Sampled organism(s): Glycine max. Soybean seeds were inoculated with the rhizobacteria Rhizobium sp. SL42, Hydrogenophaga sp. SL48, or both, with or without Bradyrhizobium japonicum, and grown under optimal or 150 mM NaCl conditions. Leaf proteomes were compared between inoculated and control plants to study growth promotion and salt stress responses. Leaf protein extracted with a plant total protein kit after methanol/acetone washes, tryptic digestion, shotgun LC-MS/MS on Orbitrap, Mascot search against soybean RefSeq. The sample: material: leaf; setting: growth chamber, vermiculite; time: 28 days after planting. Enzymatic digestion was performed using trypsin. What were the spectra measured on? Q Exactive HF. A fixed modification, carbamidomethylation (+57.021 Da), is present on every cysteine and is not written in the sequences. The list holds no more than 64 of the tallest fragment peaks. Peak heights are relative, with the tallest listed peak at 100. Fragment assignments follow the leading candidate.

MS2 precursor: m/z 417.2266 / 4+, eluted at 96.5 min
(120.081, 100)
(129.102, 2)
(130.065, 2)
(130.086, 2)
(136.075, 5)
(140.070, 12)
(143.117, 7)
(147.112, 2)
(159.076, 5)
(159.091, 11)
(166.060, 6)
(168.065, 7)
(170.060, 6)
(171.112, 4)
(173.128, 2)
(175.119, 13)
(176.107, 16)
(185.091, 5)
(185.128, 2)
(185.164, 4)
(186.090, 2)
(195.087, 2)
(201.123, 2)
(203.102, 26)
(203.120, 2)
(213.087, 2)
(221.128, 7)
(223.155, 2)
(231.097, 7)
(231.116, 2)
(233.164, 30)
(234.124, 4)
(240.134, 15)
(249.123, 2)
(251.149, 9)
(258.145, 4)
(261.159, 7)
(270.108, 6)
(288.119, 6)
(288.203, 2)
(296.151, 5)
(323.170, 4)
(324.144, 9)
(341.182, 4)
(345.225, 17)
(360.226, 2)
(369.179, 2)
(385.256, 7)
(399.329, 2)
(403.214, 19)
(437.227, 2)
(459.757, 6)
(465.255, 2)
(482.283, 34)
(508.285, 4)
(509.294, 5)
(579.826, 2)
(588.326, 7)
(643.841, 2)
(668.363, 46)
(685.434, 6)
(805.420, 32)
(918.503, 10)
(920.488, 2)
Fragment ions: y1+ +R 175.119; y2+ +I 288.203; y3+ +G 345.225; y4+ +H 482.283; y5+ +W 668.363; y6+ +H 805.420; y6++ 403.214; y7+ +I 918.503; y7++ 459.757; y8++ +V 509.294; y10++ +GT 588.326; b2+ +LF 261.159; y4-NH3+ 465.255; y11-H2O++ 643.841; a2+ 233.164; GI-CO internal 143.117; GT internal 159.076; GI internal 171.112; TV-CO internal 173.128; HG internal 195.087; TV internal 201.123; TE-CO internal 203.102; TE-H2O internal 213.087; FT-CO internal 221.128; IH-CO internal 223.155; TE internal 231.097; GTV-H2O internal 240.134; FT internal 249.123; IH internal 251.149; GTV internal 258.145; TEG-H2O internal 270.108; TEG internal 288.119; HW-CO internal 296.151; HW internal 324.144; IHW internal 437.227; immonium F 120.081; immonium W 159.091
Proposed peptide: LFTEGTVIHWHGIR, probability 99%
Modifications: none; Formula: C78H116N22O19; Calculated monoisotopic mass: 1664.8787 Da; Mass error: -0.8 ppm; Bonds covered: 10 of 13; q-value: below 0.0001; Stretches of unproven order: L1-F2, T3-E4, G5-T6